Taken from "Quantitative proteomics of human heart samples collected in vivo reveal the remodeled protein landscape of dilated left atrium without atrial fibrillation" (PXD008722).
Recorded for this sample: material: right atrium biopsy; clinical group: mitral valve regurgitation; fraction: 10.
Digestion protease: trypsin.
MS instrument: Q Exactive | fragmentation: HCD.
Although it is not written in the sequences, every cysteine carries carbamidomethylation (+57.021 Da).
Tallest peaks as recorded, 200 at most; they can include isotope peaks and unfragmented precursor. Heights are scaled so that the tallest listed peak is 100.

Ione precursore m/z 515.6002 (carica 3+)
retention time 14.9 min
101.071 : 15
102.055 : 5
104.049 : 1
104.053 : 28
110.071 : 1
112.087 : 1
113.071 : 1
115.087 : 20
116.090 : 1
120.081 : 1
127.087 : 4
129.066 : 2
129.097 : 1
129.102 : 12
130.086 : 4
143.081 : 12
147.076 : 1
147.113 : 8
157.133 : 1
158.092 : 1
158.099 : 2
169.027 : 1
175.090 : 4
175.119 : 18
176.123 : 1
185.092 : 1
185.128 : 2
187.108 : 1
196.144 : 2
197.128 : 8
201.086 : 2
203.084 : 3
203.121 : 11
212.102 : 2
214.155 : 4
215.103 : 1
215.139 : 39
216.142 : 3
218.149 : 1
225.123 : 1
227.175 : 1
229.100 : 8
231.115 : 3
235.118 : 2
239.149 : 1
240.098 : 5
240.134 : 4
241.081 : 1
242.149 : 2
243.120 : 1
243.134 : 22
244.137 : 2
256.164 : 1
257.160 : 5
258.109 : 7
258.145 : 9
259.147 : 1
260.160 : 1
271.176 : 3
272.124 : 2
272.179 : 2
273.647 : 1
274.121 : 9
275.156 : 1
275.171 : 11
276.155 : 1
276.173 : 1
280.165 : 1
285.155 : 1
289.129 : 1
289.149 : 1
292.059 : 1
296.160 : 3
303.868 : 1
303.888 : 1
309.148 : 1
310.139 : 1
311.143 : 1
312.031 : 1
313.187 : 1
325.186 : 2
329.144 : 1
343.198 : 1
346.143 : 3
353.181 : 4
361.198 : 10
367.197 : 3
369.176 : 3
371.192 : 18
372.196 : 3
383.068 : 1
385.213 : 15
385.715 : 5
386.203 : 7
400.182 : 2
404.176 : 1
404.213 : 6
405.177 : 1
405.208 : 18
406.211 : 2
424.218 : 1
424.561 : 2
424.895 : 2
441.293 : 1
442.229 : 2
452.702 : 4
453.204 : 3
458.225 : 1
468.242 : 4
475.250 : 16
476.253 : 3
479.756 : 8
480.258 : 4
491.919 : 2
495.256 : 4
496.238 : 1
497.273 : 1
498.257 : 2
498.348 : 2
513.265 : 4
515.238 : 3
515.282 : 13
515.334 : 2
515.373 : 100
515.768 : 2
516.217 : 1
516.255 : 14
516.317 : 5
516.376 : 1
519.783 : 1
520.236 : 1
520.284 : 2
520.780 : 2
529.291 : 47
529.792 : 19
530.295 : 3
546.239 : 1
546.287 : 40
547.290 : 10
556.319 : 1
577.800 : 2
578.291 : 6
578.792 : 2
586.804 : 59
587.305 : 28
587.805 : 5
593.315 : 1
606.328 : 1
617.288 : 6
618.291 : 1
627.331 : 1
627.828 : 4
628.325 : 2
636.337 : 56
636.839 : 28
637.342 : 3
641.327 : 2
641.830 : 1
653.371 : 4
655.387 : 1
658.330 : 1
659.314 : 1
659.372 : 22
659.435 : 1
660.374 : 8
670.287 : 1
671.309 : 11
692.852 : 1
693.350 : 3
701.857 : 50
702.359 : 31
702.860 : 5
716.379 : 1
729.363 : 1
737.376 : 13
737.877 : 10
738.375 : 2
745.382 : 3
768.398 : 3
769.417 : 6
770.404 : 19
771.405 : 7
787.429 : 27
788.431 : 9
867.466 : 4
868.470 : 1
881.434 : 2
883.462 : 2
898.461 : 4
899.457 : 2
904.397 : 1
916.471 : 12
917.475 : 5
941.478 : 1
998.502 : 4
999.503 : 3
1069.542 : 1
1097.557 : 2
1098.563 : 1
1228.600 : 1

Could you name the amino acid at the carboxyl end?
Arginine, written R.

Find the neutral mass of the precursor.
1543.779 Da, found by subtracting 1.00728 from the m/z and multiplying the difference by 3.

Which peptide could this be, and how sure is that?
AAMVDVGRKPDTER - firm, 99%

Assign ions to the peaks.
y10^2 = 586.804, y11^2 = 636.337, y12^2 = 701.857, y9^2 = 529.291, y12^2 iso1 = 702.359, y11^2 iso1 = 636.839, y10^2 iso1 = 587.305, immonium M = 104.053, a2 = 115.087, y9^2 iso1 = 529.792, y3 = 405.208, VDVG internal = 371.192, y1 = 175.119, y13^2 = 737.376, b2 = 143.081, MV-CO internal = 203.121, y13^2 iso1 = 737.877, b3 = 274.121, y8^2 = 479.756, y5 = 617.288, y10-NH3^2 = 578.291, y10^2 iso2 = 587.805, y12^2 iso2 = 702.860, immonium E = 102.055, y11-NH3^2 = 627.828, y8^2 iso1 = 480.258, AM-CO internal = 175.090, y12^3 = 468.242, y6 = 745.382, MVD internal = 346.143, y11^2 iso2 = 637.342, VDVG internal iso1 = 372.196, y9^2 iso2 = 530.295, y12-NH3^2 = 693.350, MV internal = 231.115, AM internal = 203.084, y9-NH3^2 = 520.780, DVG internal = 272.124, y11^3 = 424.561, y3 iso1 = 406.211, y9-H2O^2 = 520.284, y13^3 = 491.919, y10-H2O^2 = 577.800, y10-NH3^2 iso1 = 578.792, y11^3 iso1 = 424.895, KPDT internal = 442.229, y11-NH3^2 iso1 = 628.325, y13^2 iso2 = 738.375, y1-NH3 = 158.092, y11-H2O^2 = 627.331, VD-CO internal = 187.108, y5^2 = 309.148, y1 iso1 = 176.123, y4 = 520.236, y8-NH3 = 941.478, y12-H2O^2 = 692.852, VGRK internal = 441.293, y5 iso1 = 618.291, immonium R-NH3 = 112.087, VD internal = 215.103, a2 iso1 = 116.090